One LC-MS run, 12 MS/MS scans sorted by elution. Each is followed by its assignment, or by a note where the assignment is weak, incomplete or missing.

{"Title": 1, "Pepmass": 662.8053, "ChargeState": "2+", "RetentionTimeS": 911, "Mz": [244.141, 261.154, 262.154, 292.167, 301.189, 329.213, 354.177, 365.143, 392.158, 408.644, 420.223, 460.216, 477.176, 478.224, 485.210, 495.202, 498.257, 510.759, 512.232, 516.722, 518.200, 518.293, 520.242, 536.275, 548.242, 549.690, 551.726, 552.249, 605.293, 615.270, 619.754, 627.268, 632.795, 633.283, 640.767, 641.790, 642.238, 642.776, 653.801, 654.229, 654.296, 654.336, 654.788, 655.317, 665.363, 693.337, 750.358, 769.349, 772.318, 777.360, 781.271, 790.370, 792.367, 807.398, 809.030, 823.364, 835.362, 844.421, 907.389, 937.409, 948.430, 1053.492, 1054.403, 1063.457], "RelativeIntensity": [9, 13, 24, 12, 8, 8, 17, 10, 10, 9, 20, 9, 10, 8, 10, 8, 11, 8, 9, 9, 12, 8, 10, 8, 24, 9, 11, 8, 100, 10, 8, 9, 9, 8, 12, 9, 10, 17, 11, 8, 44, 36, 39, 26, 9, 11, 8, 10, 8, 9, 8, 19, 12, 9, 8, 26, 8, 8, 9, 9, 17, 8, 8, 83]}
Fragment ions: 262.15 y2 | 548.24 y5 | 823.36 y7 | 1053.49 y9 | 605.29 y10^2 | 777.36 b6 | 948.43 b8 | 1063.46 b9 | 354.18 b3-NH3 | 485.21 b4-NH3 | 244.14 a2 | 653.80 prec-H2O^2 | 654.30 prec-NH3^2
Likeliest peptide: DRVMFQGNDSR (99%)
Modified residues: none
Error: -2.2 ppm
Bonds covered: 6 of 10
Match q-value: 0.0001

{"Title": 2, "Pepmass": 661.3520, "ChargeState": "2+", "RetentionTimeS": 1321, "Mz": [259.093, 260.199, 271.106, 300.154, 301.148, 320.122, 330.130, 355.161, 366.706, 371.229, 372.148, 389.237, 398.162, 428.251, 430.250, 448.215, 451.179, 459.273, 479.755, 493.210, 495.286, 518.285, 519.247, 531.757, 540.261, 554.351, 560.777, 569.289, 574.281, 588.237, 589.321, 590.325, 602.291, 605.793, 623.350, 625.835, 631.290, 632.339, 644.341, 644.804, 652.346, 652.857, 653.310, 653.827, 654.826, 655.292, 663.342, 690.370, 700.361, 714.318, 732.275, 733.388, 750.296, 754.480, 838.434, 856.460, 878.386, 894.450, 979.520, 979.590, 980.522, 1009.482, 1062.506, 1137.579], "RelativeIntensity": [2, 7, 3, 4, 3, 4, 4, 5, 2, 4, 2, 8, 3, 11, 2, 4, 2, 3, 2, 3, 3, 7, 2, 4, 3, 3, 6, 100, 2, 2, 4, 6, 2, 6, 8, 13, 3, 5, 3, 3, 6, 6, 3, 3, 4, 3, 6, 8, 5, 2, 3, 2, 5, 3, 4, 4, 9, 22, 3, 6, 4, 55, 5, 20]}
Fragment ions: 260.20 y2 | 389.24 y3 | 518.29 y4 | 589.32 y5 | 690.37 y6 | 894.45 y8 | 1009.48 y9 | 1137.58 y10 | 569.29 y10^2 | 625.84 y11^2 | 428.25 b4 | 632.34 b6 | 733.39 b7 | 1062.51 b10 | 531.76 b10^2 | 371.23 y3-H2O | 560.78 y10-NH3^2 | 652.35 prec-H2O^2 | 259.09 int(EE) | 301.15 int(KDG) | 320.12 int(DGF) | 330.13 int(AEE)
Likeliest peptide: AIKDGFTAEELK (99%)
Modified residues: none
Error: -2.3 ppm
Bonds covered: 9 of 11
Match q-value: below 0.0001

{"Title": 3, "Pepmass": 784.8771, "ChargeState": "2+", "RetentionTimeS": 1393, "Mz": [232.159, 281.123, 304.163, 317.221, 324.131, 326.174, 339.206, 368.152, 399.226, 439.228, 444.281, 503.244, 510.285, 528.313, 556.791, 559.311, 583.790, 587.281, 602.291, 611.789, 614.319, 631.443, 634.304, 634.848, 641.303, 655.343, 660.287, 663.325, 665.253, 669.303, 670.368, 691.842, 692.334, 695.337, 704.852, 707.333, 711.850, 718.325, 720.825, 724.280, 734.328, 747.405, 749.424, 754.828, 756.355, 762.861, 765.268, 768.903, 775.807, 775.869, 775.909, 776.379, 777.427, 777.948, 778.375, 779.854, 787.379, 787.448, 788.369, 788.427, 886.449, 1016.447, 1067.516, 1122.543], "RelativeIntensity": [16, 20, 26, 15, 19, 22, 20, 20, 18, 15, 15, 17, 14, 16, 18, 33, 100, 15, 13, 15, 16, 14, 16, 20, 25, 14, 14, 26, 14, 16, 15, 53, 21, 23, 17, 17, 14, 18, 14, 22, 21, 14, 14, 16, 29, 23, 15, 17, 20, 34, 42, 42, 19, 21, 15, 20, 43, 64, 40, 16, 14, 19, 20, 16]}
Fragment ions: 749.42 y6 | 691.84 y11^2 | 756.36 y12^2 | 324.13 b3 | 614.32 y10-H2O^2 | 775.87 prec-H2O^2
Likeliest peptide: GEHFDYAMTELKK (90%)
Modified residues: none
Error: +3.5 ppm
Bonds covered: 4 of 12
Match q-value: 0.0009

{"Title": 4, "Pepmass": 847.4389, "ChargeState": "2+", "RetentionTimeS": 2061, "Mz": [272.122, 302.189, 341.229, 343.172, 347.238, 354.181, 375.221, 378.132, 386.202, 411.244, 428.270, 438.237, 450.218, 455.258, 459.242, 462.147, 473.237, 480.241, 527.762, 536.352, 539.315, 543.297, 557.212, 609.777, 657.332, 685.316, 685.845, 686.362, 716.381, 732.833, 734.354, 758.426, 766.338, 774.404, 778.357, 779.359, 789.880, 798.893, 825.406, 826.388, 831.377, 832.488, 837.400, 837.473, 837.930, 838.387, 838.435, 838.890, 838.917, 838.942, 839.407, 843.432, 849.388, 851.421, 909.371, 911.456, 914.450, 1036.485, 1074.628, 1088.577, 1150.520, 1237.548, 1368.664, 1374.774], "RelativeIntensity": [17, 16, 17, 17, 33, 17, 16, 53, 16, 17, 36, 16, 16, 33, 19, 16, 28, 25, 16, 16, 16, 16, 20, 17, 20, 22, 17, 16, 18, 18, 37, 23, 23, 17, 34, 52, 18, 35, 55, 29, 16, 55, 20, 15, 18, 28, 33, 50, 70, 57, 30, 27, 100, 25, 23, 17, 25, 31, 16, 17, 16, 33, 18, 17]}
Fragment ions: 832.49 y8 | 1074.63 y10 | 378.13 b3 | 774.40 b14^2 | 838.44 prec-H2O^2 | 838.94 prec-NH3^2
Likeliest peptide: FDDIENKPAGLFSIK (90%)
Modified residues: none
Error: -5.3 ppm
Bonds covered: 4 of 14
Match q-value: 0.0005
Protein: Inorganic pyrophosphatase (ppa, A0A444W3E8)

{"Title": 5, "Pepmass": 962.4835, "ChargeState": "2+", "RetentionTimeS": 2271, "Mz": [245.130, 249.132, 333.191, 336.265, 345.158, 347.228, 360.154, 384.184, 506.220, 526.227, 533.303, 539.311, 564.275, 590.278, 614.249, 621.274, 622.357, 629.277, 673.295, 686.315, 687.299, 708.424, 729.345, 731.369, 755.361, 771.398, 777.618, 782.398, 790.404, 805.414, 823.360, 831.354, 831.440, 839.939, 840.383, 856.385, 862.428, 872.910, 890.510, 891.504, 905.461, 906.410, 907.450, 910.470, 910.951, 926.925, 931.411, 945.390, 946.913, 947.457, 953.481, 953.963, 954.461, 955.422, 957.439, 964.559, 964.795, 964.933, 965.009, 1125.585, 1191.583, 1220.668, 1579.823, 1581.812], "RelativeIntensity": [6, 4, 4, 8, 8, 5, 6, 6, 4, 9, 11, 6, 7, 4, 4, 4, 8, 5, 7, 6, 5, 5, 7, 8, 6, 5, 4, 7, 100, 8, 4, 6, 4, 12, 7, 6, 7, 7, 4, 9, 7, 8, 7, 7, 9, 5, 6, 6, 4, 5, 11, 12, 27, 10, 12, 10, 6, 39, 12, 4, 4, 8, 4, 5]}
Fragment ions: 533.30 y5 | 890.51 y8 | 1220.67 y11 | 1579.82 y14 | 790.40 y14^2 | 839.94 y15^2 | 905.46 y16^2 | 345.16 b3 | 831.44 y15-NH3^2 | 953.48 prec-H2O^2 | 953.96 prec-NH3^2 | 360.15 int(PFD) | 506.22 int(FDDK)
Likeliest peptide: NMVPFDDKSPFITSGIR (90%)
Modified residues: none
Error: -1.9 ppm
Bonds covered: 6 of 16
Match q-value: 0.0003

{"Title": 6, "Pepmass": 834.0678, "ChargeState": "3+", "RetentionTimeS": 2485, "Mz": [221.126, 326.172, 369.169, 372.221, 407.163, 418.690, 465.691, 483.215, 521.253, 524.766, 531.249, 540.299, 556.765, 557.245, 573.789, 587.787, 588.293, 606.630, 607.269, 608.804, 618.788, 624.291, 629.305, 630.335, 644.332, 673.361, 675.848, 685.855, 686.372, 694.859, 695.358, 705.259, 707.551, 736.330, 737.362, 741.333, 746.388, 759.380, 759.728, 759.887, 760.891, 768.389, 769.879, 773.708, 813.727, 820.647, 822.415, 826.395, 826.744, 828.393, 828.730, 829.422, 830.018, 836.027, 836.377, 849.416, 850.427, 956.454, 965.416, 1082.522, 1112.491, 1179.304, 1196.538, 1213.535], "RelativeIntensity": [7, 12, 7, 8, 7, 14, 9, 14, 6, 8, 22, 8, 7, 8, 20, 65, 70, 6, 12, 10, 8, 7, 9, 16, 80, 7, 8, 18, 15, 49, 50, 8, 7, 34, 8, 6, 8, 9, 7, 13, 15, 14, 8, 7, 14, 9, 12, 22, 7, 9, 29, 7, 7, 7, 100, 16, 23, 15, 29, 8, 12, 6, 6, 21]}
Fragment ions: 624.29 y5 | 836.38 y7 | 418.69 y7^2 | 965.42 y8 | 483.22 y8^2 | 1112.49 y9 | 1213.54 y10 | 607.27 y10^2 | 826.40 y14^2 | 736.33 b5 | 849.42 b6 | 531.25 b8^2 | 587.79 b9^2 | 644.33 b10^2 | 694.86 b11^2 | 768.39 b12^2 | 685.86 b11-H2O^2 | 759.38 b12-H2O^2 | 759.89 b12-NH3^2 | 828.39 prec-NH3^3 | 326.17 int(LPD) | 540.30 int(PDLIT) | 588.29 b9^2 iso1 | 695.36 b11^2 iso1
Likeliest peptide: FHHQWLPDLITFEPDTFDNK (90%)
Modified residues: none
Error: -1.7 ppm
Bonds covered: 9 of 19
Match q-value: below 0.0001

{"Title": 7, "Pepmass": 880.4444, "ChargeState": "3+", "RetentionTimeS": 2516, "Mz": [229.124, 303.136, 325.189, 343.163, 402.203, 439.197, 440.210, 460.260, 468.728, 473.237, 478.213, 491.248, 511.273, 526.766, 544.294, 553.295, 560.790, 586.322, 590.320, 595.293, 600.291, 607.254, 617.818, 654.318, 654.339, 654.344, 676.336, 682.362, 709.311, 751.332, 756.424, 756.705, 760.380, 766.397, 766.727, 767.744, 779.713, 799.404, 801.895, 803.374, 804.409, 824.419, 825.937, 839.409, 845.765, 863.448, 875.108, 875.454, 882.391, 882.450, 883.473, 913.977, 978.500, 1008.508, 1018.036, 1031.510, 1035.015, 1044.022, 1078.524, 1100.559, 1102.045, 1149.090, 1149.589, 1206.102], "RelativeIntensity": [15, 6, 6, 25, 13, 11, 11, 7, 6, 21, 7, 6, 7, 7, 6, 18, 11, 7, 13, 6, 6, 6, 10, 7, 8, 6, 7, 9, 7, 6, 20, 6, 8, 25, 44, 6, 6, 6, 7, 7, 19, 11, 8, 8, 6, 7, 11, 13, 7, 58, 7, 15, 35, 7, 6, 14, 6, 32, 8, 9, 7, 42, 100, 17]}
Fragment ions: 478.21 y4 | 607.25 y5 | 1078.52 y10 | 863.45 y17^2 | 913.98 y18^2 | 978.50 y19^2 | 1044.02 y20^2 | 1100.56 y21^2 | 1149.09 y22^2 | 766.40 y22^3 | 1206.10 y23^2 | 804.41 y23^3 | 343.16 b3 | 440.21 b4 | 553.30 b5 | 803.37 y7-H2O | 825.94 y16-H2O^2 | 1035.02 y20-H2O^2 | 1008.51 b20-NH3^2 | 325.19 int(INP) | 766.73 y22^3 iso1 | 1149.59 y22^2 iso1
Likeliest peptide: DINPLMETGIHGIAVSGIITESDEK (90%)
Modified residues: none
Error: -1.8 ppm
Bonds covered: 10 of 24
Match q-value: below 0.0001

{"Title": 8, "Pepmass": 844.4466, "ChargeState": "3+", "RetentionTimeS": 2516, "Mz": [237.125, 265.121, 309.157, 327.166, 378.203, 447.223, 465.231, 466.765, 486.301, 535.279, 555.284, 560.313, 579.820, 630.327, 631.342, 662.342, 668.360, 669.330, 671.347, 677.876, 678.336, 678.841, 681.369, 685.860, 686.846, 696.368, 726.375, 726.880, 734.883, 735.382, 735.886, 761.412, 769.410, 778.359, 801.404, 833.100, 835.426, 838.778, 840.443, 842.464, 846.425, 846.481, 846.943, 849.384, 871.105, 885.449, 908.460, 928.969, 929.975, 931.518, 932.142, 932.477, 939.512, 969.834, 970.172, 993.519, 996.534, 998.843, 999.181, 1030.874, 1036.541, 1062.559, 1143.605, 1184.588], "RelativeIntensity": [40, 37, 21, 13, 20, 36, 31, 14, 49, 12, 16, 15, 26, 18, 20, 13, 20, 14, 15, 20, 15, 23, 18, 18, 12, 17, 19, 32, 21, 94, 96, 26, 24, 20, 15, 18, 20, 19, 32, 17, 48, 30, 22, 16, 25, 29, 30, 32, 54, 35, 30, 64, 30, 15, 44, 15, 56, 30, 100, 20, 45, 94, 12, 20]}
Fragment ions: 555.28 y5 | 668.36 y6 | 769.41 y7 | 840.44 y8 | 939.51 y9 | 996.53 y10 | 1143.61 y11 | 686.85 y13^2 | 735.38 y14^2 | 662.34 b6 | 761.41 b7 | 931.52 b9 | 1062.56 b10 | 932.48 b18^2 | 678.34 y13-NH3^2 | 726.38 y14-H2O^2 | 726.88 y14-NH3^2 | 842.46 b8-H2O | 685.86 b13-H2O^2 | 1184.59 b23-NH3^2 | 838.78 prec-NH3^3 | 309.16 int(PQT-H2O) | 327.17 int(PQT) | 378.20 int(TIY) | 465.23 int(TIYS) | 630.33 int(PQTFGV) | 678.84 y13-NH3^2 iso1 | 735.89 y14^2 iso1
Likeliest peptide: KTGFIDVVAMPQTFGVATIYSASK (99%)
Modified residues: none
Error: +1.5 ppm
Bonds covered: 12 of 23
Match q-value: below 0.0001
Protein: Demethylmenaquinone methyltransferase (ubiE, A0A1G5AYG2)

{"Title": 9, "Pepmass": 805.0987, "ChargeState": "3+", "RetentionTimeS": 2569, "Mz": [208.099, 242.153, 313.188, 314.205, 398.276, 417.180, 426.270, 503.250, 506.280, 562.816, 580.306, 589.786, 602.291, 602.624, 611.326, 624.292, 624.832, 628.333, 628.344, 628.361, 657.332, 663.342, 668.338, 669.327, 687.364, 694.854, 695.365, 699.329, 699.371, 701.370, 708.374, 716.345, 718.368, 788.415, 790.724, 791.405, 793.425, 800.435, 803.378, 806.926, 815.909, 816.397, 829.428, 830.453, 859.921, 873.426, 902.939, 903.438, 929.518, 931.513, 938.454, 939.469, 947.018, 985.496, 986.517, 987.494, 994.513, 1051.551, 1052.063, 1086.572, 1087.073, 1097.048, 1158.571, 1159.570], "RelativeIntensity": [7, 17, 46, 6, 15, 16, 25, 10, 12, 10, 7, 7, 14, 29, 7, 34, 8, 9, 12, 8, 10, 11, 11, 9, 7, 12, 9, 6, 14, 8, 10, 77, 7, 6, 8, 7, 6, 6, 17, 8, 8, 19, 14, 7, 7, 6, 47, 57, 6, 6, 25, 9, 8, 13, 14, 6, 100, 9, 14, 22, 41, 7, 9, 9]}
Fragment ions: 716.35 y6 | 829.43 y7 | 1158.57 y10 | 994.51 y17^2 | 1086.57 y19^2 | 242.15 b2 | 313.19 b3 | 426.27 b4 | 699.33 y6-NH3 | 985.50 y17-H2O^2 | 398.28 a4 | 503.25 int(LPYE) | 1087.07 y19^2 iso1 | 1159.57 y10 iso1
Likeliest peptide: IQALPYEITLITNNLPSGYHR (90%)
Modified residues: none
Error: -2.4 ppm
Bonds covered: 6 of 20
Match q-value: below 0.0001
Protein: Argininosuccinate lyase (argH, A0AAC9D488)

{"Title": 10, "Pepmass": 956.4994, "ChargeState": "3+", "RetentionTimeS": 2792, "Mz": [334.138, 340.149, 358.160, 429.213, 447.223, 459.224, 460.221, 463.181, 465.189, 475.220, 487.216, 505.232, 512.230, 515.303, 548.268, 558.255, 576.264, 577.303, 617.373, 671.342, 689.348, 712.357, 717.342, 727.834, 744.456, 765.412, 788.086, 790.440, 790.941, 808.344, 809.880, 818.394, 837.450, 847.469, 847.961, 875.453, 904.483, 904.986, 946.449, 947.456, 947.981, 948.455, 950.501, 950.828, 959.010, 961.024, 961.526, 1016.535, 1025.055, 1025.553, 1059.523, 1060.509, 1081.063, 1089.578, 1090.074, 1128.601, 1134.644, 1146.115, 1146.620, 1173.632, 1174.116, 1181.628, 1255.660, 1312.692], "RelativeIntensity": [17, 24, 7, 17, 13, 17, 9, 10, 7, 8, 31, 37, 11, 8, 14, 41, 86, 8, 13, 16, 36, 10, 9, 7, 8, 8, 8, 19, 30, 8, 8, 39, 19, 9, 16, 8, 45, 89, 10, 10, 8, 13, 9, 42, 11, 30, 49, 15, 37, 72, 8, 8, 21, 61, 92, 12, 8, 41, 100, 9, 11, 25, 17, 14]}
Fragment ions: 744.46 y6 | 790.44 y13^2 | 847.47 y14^2 | 904.48 y15^2 | 961.02 y16^2 | 1025.06 y17^2 | 1089.58 y18^2 | 1146.12 y19^2 | 1181.63 y20^2 | 1312.69 y22^2 | 875.45 y22^3 | 358.16 b3 | 505.23 b4 | 576.26 b5 | 689.35 b6 | 818.39 b7 | 946.45 b8 | 1059.52 b9 | 1016.54 y17-NH3^2 | 1081.06 y18-NH3^2 | 340.15 b3-H2O | 487.22 b4-H2O | 558.26 b5-H2O | 671.34 b6-H2O | 548.27 a5 | 950.50 prec-NH3^3 | 334.14 int(DFA) | 447.22 int(IDFA) | 790.94 y13^2 iso1 | 904.99 y15^2 iso1 | 947.46 b8 iso1 | 950.83 prec-NH3^3 iso1 | 961.53 y16^2 iso1 | 1025.55 y17^2 iso1 | 1090.07 y18^2 iso1 | 1146.62 y19^2 iso1
Likeliest peptide: EIDFALEQINNPSYVFEILNELKK isolated at M+1 (65%); else EIDFALEQIDNPSYVFEIVKELKK (20%)
Different peptides fit this precursor.

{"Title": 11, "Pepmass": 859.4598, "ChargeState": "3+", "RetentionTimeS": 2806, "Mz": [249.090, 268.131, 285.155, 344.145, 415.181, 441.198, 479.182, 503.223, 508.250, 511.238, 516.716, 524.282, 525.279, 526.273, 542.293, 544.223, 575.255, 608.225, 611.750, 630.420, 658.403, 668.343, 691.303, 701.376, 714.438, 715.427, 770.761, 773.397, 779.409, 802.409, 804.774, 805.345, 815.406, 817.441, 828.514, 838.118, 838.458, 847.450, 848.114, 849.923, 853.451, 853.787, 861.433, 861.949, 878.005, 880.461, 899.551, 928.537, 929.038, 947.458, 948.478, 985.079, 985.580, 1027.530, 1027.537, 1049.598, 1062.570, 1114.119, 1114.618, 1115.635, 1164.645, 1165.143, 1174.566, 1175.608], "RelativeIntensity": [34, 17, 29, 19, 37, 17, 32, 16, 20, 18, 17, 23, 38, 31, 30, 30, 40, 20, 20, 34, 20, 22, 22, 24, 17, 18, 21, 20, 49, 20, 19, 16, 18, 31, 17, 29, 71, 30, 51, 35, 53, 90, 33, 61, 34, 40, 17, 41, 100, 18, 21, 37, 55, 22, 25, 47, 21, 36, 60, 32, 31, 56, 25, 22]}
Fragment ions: 714.44 y12^2 | 878.01 y15^2 | 928.54 y16^2 | 985.08 y17^2 | 1049.60 y18^2 | 1114.12 y19^2 | 1164.65 y20^2 | 249.09 b2 | 479.18 b4 | 608.23 b5 | 415.18 b4-CH4SO | 544.22 b5-CH4SO | 853.45 prec-H2O^3 | 853.79 prec-NH3^3 | 985.58 y17^2 iso1 | 1114.62 y19^2 iso1 | 1165.14 y20^2 iso1
Likeliest peptide: M[Oxidation]TTEELTNNVLLALDEIRPFLK (90%)
Modified residues: oxidation on M1
Error: +0.3 ppm
Bonds covered: 7 of 21
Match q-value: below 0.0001

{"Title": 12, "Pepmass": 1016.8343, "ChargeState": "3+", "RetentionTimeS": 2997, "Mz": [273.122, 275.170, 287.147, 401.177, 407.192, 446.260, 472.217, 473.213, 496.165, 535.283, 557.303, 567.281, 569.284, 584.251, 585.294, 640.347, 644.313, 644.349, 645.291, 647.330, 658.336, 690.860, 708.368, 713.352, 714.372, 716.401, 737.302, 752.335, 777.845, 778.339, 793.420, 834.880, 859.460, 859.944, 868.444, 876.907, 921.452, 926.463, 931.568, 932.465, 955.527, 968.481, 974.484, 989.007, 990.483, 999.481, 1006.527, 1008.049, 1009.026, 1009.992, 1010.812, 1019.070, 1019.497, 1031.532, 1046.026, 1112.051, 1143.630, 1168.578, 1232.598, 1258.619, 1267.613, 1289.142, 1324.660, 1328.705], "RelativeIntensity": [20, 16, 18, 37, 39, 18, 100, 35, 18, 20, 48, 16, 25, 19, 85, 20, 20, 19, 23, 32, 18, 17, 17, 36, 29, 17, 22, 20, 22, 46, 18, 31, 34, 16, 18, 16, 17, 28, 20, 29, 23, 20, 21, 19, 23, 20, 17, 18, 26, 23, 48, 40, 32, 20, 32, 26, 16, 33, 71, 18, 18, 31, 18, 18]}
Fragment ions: 407.19 y4 | 535.28 y5 | 955.53 y9 | 708.37 y13^2 | 793.42 y15^2 | 932.47 y17^2 | 989.01 y18^2 | 1046.03 y19^2 | 1168.58 y21^2 | 1232.60 y22^2 | 1289.14 y23^2 | 1324.66 y24^2 | 273.12 b4 | 401.18 b5 | 472.22 b6 | 585.29 b7 | 713.35 b8 | 567.28 b7-H2O | 557.30 a7 | 1010.81 prec-H2O^3 | 473.21 int(NMNL)
Likeliest peptide: GASGQAIQNMNLMFGLEETTGLHLKPSGF (90%)
Modified residues: none
Error: -1.1 ppm
Bonds covered: 13 of 28
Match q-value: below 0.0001
Protein: N-acetyl-gamma-glutamyl-phosphate reductase (argC, A0AAC9D5R4)

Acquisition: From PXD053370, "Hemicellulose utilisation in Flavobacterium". The material is from Flavobacterium sp. F52. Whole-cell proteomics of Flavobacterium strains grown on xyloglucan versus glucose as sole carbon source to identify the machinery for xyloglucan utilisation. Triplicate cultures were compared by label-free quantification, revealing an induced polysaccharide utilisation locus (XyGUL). Sample details: strain: DSM2064 (UW101); material: whole cells; medium: minimal A medium with xyloglucan. The digest was prepared with trypsin. The measurements were made on Orbitrap Fusion.